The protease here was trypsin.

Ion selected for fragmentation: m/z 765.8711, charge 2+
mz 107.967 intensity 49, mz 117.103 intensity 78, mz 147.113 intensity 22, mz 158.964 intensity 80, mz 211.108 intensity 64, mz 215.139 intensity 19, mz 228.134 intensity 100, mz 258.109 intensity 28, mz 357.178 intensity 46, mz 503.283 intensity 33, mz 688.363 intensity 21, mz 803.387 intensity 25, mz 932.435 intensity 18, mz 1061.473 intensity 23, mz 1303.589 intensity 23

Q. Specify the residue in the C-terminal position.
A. K, that is, lysine.

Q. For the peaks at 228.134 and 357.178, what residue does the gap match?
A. Between the peaks lies a gap of 129.044, matching glutamate (E), for which the residue mass is 129.043.

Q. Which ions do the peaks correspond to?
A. 147.11 y1 | 503.28 y4 | 688.36 y6 | 803.39 y7 | 932.44 y8 | 1061.47 y9 | 1303.59 y11 | 228.13 b2 | 357.18 b3 | 211.11 b2-NH3 | 258.11 internal-QE

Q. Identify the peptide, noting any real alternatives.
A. VQELEEDNANLEK
Chance of being right: 99%

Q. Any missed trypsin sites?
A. No.